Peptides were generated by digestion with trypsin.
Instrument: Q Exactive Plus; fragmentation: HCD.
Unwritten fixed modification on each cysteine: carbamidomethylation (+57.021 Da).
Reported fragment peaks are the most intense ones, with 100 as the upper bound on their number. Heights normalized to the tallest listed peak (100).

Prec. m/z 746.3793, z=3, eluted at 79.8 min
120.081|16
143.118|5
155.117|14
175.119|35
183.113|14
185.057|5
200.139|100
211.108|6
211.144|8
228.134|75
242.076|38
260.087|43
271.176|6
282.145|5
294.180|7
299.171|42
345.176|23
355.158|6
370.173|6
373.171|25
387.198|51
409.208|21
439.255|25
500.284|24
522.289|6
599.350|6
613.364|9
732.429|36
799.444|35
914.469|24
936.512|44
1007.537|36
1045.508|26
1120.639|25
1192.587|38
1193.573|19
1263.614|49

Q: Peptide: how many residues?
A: Residue count: 19.

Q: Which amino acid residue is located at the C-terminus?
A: R (arginine).

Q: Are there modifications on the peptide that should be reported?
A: No.

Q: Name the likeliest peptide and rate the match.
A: IGAYEGRNLAFMDWLLPDR - 99%

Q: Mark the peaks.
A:
mz,ion
120.081,Imm-F
143.118,a2
175.119,y1
299.171,NLA internal
370.173,y3-NH3
387.198,y3
439.255,LLPD internal
500.284,y4
613.364,y5
799.444,y6
914.469,y7
1045.508,y8
1192.587,y9
1263.614,y10

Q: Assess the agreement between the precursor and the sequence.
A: Calculated m/z: 746.3772; error: +2.8 ppm.

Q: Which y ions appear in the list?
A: y1, y3, y4, y5, y6, y7, y8, y9 and y10.

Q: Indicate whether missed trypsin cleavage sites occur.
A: 1 in total, after R7.